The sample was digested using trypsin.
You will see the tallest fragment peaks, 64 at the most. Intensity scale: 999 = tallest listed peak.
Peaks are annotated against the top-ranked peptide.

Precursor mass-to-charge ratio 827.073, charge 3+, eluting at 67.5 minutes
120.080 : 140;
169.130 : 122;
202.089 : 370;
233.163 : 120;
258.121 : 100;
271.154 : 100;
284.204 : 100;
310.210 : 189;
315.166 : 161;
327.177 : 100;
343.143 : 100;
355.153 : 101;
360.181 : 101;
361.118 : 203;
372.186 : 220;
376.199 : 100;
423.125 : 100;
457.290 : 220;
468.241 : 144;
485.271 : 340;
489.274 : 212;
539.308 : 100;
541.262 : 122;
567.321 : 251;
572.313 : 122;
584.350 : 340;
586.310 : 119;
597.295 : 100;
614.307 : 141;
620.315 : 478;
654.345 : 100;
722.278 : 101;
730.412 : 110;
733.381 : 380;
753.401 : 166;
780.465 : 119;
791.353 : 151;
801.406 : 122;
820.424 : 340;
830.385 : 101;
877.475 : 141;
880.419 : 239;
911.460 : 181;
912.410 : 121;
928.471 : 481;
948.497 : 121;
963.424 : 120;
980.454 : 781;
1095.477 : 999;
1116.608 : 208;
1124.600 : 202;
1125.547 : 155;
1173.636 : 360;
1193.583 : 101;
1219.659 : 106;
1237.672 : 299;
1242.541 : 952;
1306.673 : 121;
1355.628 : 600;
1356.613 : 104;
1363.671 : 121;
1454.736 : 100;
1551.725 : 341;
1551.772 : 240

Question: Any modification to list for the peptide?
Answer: Yes, it is modified: carbamidomethylation on C15.

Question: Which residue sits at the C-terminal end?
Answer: Lysine (K)

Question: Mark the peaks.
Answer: 489.274 is y4 | 620.315 is y5 +M | 733.381 is y6 +I | 820.424 is y7 +S | 980.454 is y8 +C(cam) | 1095.477 is y9 +D | 1242.541 is y10 +F | 1355.628 is y11 +L | 1454.736 is y12 +V | 1551.772 is y13 +P | 202.089 is b2 +SN | 315.166 is b3 +I | 372.186 is b4 +G | 485.271 is b5 +I | 584.350 is b6 +V | 928.471 is b9 +SQE | 1124.600 is b11 +PV | 1237.672 is b12 +L | 963.424 is y8-NH3 | 355.153 is b4-NH3 | 468.241 is b5-NH3 | 567.321 is b6-NH3 | 654.345 is b7-NH3 | 911.460 is b9-NH3 | 1219.659 is b12-H2O | 310.210 is PVL internal | 361.118 is MDN internal | 572.313 is PVLFD internal | 120.080 is immonium F | 1356.613 is y11 13C

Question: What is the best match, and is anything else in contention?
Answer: SNIGIVSQEPVLFDC(cam)SIMDNIK (99%)